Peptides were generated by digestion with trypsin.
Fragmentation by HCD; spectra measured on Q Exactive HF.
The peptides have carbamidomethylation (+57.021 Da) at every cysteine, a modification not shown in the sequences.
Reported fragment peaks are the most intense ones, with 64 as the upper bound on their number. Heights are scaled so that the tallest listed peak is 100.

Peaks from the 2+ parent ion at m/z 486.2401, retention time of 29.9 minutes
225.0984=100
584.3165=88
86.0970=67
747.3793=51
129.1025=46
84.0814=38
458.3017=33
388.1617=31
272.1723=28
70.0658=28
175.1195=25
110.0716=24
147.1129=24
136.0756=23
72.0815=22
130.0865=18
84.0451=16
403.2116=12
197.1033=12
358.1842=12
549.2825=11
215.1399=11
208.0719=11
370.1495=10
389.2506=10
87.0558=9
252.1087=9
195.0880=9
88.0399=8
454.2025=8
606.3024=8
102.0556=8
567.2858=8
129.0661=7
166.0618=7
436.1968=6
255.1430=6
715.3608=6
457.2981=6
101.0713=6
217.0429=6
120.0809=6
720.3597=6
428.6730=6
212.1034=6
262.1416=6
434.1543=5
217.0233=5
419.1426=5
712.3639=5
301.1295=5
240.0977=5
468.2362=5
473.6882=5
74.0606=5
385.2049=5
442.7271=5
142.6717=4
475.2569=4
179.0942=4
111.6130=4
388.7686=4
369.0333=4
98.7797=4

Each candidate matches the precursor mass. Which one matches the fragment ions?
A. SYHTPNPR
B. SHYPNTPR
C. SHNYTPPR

(B)
Matched b and y ion counts: 5 for A, 7 for B and 5 for C.

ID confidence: 0.99
Peak labels:
mz,ion
225.0984,b2
584.3165,y5
747.3793,y6
388.1617,b3
272.1723,y2
70.0658,immonium P
175.1195,y1
110.0716,immonium H
136.0756,immonium Y
197.1033,a2
370.1495,b3-H2O
87.0558,immonium N
567.2858,y5-NH3
255.1430,y2-NH3
212.1034,internal PN
301.1295,internal HY
74.0606,immonium T
442.7271,y7++